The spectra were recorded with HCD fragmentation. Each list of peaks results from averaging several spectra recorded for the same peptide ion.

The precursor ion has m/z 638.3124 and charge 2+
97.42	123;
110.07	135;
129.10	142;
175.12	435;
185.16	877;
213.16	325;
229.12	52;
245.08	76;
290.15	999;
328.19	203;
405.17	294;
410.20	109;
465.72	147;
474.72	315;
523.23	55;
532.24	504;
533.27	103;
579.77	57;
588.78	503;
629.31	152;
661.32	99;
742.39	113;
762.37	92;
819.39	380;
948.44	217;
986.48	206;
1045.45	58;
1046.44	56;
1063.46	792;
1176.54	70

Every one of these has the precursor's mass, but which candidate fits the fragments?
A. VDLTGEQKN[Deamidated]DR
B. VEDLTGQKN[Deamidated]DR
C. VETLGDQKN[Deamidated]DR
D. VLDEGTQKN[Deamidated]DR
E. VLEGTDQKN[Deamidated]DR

VLDEGTQKN[Deamidated]DR, choice D. b and y ions matched: 11 for A, 11 for B, 9 for C, 17 for D and 11 for E.

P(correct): 0.99
Labelled peaks:
m/z 175.12: y(1)
m/z 185.16: a(2)
m/z 213.16: b(2)
m/z 229.12: internal-LD
m/z 245.08: internal-DE
m/z 290.15: y(2)
m/z 328.19: b(3)
m/z 405.17: y(3)
m/z 410.20: y(7)++
m/z 465.72: y(8)-H2O++
m/z 474.72: y(8)++
m/z 523.23: y(9)-H2O++
m/z 532.24: y(9)++
m/z 533.27: y(4)
m/z 579.77: y(10)-H2O++
m/z 588.78: y(10)++
m/z 629.31: prec-H2O++
m/z 661.32: y(5)
m/z 762.37: y(6)
m/z 819.39: y(7)
m/z 948.44: y(8)
m/z 986.48: b(9)
m/z 1045.45: y(9)-H2O
m/z 1046.44: y(9)-NH3
m/z 1063.46: y(9)
m/z 1176.54: y(10)